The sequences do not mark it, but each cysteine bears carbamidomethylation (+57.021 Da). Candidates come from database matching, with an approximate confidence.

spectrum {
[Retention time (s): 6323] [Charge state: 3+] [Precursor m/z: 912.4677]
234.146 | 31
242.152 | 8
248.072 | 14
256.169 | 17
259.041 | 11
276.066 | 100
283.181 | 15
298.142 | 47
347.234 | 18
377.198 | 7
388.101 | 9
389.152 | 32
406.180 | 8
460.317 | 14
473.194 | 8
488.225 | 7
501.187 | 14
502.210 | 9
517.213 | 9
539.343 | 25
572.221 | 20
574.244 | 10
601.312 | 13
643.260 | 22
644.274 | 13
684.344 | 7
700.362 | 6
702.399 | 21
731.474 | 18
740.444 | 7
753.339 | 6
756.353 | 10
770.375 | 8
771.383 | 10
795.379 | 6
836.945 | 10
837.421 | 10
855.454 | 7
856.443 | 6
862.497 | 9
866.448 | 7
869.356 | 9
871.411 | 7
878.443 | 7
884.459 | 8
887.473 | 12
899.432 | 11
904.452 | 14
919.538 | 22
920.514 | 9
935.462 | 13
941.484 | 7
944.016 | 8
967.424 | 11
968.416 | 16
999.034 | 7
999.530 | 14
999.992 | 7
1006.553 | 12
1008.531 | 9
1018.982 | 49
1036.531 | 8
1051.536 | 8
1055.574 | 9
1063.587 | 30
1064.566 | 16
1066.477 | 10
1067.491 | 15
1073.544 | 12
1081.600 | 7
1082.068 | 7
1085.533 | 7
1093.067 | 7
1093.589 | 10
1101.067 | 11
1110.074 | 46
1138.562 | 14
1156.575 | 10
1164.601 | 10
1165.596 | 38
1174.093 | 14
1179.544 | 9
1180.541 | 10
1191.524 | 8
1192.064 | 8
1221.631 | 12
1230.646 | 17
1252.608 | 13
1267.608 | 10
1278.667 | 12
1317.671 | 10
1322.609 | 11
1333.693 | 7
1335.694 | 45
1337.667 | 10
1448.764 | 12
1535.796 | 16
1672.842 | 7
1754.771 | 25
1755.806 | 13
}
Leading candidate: DCLQGFQLTHSLGGGTGSGMGTLLISK
Confidence: tentative, 50%
Runners-up: DCLQGFQLTHSLGGGTGSGMGTLLLSK (tentative, 50%)
The sequence fits with Ile and with Leu.
Observed mass: 2734.381 Da
Ions assigned (best match): 234.15 (y2); 242.15 (LQ internal); 248.07 (a2); 276.07 (b2); 347.23 (y3); 389.15 (b3); 460.32 (y4); 517.21 (b4); 731.47 (y7); 836.95 (y18^2); 862.50 (y8); 878.44 (y19-H2O^2); 887.47 (y19^2); 919.54 (y9); 944.02 (y20^2); 999.03 (y21-H2O^2); 999.53 (y21-NH3^2); 1006.55 (y10); 1063.59 (y11); 1101.07 (y23-H2O^2); 1110.07 (y23^2); 1165.60 (y24-NH3^2); 1174.09 (y24^2); 1221.63 (y13); 1230.65 (y25^2); 1278.67 (y14); 1317.67 (y15-H2O); 1335.69 (y15); 1448.76 (y16); 1535.80 (y17); 1672.84 (y18)

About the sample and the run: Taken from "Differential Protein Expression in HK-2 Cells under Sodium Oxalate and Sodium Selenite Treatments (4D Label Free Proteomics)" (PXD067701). organism=Homo sapiens. Sample details: strain: HK-2; material: cells. Digestion enzyme: trypsin. Run on Q Exactive, fragmented with HCD.